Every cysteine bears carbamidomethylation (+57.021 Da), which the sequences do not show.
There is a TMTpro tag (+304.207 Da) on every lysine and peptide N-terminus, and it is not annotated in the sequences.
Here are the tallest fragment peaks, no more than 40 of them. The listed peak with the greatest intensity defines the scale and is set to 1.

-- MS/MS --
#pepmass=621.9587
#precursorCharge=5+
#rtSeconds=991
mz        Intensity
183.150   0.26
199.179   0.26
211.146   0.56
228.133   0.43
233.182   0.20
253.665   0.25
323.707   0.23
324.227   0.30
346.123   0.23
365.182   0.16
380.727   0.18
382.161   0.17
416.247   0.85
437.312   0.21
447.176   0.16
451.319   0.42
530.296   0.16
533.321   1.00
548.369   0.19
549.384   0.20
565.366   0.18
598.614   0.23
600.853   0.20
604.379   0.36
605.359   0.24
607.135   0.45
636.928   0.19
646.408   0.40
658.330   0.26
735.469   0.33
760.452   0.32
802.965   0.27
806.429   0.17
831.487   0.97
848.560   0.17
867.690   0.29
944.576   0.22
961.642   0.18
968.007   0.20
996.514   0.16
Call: VELNALMTDETISNVPILILGNK
Match probability: 0.90
Mods: only the fixed ones; Theoretical neutral mass: 3104.7652 Da; Intensity explained: 42%; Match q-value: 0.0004; Protein: Small COPII coat GTPase SAR1A (SAR1A, Q9NR31); Residues: 113-135; Precursor neutral mass: 3104.757 Da
Annotated peaks:
mz,ion
451.319,y1
565.366,y2
735.469,y4
848.560,y5
961.642,y6
533.321,b2
646.408,b3
760.452,b4
831.487,b5
944.576,b6
605.359,y3-NH3
324.227,internal-PIL
346.123,internal-TDE
437.312,internal-PILI

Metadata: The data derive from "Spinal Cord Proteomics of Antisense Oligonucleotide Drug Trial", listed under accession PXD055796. Sampled organism(s): Homo sapiens. Post-mortem spinal cord tissue from C9orf72 ALS patients treated with the antisense oligonucleotide BIIB078, untreated C9orf72 ALS cases and controls was profiled by global proteomics to assess target engagement and proteome changes. Samples were TMT-multiplexed in two batches, each fractionated offline by high-pH reversed-phase chromatography. The sample: run type: fraction series; material: spinal cord tissue; extract: high-pH reversed-phase peptide fraction; fraction: 23. Proteins were proteolysed with trypsin. Instrument and fragmentation method: Orbitrap Astral, HCD.